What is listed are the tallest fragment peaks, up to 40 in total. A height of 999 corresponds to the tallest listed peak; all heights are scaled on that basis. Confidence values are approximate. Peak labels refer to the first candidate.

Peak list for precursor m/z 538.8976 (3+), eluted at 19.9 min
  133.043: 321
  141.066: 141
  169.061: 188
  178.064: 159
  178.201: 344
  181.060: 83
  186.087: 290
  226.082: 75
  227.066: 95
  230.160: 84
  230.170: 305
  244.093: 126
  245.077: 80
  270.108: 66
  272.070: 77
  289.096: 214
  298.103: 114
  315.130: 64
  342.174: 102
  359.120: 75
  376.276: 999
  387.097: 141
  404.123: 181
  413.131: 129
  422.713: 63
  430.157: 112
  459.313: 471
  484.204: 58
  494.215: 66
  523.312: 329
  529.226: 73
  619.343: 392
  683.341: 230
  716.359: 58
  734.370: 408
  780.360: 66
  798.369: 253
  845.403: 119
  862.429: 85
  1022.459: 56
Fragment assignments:
  376.276 y1
  523.312 y2
  683.341 y3
  342.174 y3^2
  798.369 y4
  186.087 b2
  315.130 b3
  430.157 b4
  529.226 b5
  459.313 y2-CH4SO
  619.343 y3-CH4SO
  734.370 y4-CH4SO
  780.360 y4-H2O
  862.429 y5-CH4SO
  1022.459 y6-CH4SO
  169.061 b2-NH3
  298.103 b3-NH3
  413.131 b4-NH3
  226.082 int. NE-H2O
  227.066 int. ED-H2O
  244.093 int. NE
  245.077 int. ED
  289.096 int. C(cam)Q
  359.120 int. NED
  404.123 int. C(cam)QD
  133.043 imm(C(cam))
  230.170 cleaved tag
Peptide candidates:
#1 ANEDVC(cam)QDC(cam)M(ox)K(tmt) - high, 99%
Modifications: carbamidomethylation on C6, carbamidomethylation on C9, oxidation on M10 and a TMT 6/10/11-plex tag on K11
Formula: C59[13C]4H104N17[15N]O25S3
Monoisotopic mass: 1613.6687 Da
Mass error: +1.4 ppm
Explained intensity: 80%
Observed mass: 1613.671 Da
Residues the ladder does not order: A1-N2, C6-Q7

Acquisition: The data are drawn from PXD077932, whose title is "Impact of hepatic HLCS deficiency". Sampled organism(s): Mus musculus. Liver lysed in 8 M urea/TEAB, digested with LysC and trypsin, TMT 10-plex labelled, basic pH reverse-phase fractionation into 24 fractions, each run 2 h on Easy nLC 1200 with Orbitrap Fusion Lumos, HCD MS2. Conditions of this sample: run type: fraction series; material: liver; genotype: Hlcs floxed; time: 24 h fasted; tmt mix: eGFP-injected control and iCre-injected Hlcs liver knockout; fraction: 11. The enzyme used for digestion was trypsin. Instrument = Orbitrap Fusion Lumos; fragmentation = HCD.